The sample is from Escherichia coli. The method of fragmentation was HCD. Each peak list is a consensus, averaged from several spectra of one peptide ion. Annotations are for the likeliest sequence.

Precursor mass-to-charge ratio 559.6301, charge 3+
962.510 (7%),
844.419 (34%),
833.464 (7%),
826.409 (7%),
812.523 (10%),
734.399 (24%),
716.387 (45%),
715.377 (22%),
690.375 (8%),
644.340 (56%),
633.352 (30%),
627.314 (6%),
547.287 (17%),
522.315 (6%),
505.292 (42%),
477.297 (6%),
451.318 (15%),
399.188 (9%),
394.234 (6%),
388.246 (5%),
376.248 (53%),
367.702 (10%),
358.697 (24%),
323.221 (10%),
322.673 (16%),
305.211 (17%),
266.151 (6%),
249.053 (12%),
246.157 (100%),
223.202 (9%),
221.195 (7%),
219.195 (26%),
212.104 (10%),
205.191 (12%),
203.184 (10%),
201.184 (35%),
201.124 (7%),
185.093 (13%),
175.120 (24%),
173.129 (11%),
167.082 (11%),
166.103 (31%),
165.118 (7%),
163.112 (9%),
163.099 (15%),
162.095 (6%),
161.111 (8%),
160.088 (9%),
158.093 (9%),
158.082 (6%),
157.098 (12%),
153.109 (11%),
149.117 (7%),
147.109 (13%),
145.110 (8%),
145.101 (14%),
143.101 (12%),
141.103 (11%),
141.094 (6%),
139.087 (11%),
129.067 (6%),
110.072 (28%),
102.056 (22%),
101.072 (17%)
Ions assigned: immonium Q at 101.072, immonium E at 102.056, int. PS-CO at 157.098, y1-NH3 at 158.093, int. PS-H2O at 167.082, int. TV-CO at 173.129, y1 at 175.120, int. PS at 185.093, int. TV at 201.124, y2 at 246.157, intact tag at 305.211, y6++ at 322.673, b1 at 376.248, int. PSVD at 399.188, a2 at 477.297, b2 at 505.292, y5 at 547.287, y6-NH3 at 627.314, b3 at 633.352, y6 at 644.340, y7 at 715.377, b4-H2O at 716.387, b4 at 734.399, y8-H2O at 826.409, b5 at 833.464, y8 at 844.419, b6 at 962.510
Proposed peptide: [iTRAQ8plex]-AEQTVEAPSVDAR
Probability correct: 0.99
Modified residues: an iTRAQ 8-plex tag on the N-terminus | Formula: C63[13C]7H117N20[15N]O26 | Theoretical neutral mass: 1675.8684 Da | Intensity explained: 59% | Bond coverage: 10 of 12 | Taxon: Escherichia coli